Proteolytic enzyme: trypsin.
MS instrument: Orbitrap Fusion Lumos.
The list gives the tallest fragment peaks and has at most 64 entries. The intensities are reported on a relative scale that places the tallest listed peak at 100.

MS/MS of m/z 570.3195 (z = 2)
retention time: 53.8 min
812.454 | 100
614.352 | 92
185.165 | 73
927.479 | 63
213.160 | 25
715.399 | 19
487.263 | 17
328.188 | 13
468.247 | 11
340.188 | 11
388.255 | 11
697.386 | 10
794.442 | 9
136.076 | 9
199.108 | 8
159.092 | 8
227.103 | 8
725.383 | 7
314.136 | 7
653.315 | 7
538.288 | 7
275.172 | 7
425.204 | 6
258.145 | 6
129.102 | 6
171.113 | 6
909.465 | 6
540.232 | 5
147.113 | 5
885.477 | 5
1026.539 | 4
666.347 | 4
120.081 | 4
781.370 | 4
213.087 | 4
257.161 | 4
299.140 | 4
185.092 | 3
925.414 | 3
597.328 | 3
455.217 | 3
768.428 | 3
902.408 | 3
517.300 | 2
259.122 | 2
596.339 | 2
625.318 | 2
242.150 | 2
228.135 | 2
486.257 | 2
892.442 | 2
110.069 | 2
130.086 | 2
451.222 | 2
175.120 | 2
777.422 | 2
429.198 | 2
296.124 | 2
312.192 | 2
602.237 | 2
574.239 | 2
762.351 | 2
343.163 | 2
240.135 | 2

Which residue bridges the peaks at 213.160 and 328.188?
Between the peaks lies a gap of 115.028, matching aspartate (D), for which the residue mass is 115.027.

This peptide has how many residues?
Number of residues: 10.

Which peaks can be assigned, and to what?
147.11 is y1 | 275.17 is y2 | 388.26 is y3 | 517.30 is y4 | 614.35 is y5 | 715.40 is y6 | 812.45 is y7 | 927.48 is y8 | 1026.54 is y9 | 213.16 is b2 | 328.19 is b3 | 129.10 is y1-H2O | 130.09 is y1-NH3 | 257.16 is y2-H2O | 258.15 is y2-NH3 | 596.34 is y5-H2O | 597.33 is y5-NH3 | 697.39 is y6-H2O | 794.44 is y7-H2O | 909.47 is y8-H2O | 185.17 is a2 | 171.11 is int(PT-CO) | 185.09 is int(DP-CO) | 199.11 is int(PT) | 213.09 is int(DP) | 227.10 is int(PE) | 242.15 is int(IQ) | 296.12 is int(DPT-H2O) | 314.14 is int(DPT) | 340.19 is int(PEI) | 425.20 is int(PTPE) | 468.25 is int(PEIQ) | 538.29 is int(PTPEI) | 666.35 is int(PTPEIQ)

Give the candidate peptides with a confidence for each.
LVDPTPEIQK - 0.99

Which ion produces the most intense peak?
Ion: y7. m/z: 812.454. Corresponds to the last 7 residues (PTPEIQK), charge 1+.

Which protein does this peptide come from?
Uncharacterized protein (g.22900, A0A1B6GI34, Cuerna arida), residues 56 to 65.